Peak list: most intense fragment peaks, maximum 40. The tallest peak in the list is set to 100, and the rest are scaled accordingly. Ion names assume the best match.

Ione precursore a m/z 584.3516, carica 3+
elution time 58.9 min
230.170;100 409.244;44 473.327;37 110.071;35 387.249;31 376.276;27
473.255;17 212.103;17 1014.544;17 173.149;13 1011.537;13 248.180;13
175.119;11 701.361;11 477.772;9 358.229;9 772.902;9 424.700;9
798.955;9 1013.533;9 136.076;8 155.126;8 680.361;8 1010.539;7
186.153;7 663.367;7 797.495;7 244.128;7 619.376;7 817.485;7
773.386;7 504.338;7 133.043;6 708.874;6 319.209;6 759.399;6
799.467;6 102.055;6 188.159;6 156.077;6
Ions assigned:
mz,ion
110.071,imm H
230.170,intact tag
376.276,y1
409.244,b3++
473.327,y2
477.772,b4++
797.495,y5
799.467,b3-H2O
817.485,b3
Match: [TMT6plex]-K[TMT6plex]DDHPNLPK[TMT6plex]
Match confidence: high
Runners-up: none found
Calculated monoisotopic mass: 1750.0346 Da
Bond coverage: 4 of 8
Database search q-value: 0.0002
Peptide ends: one end was not made by the enzyme

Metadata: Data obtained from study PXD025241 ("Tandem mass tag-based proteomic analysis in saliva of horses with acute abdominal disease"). The sample is from Equus caballus. The study asks how the salivary proteome of horses changes with acute abdominal disease, to find possible biomarkers. Saliva from diseased horses and healthy horses was labelled with TMT 6-plex and run in multiplexed sets, each containing a pooled internal standard. The sample: material: saliva; mixed conditions: acute abdominal disease and healthy horses with pooled internal standard. Enzymatic digestion was performed using trypsin. Tandem mass spectra were obtained on Q Exactive Plus.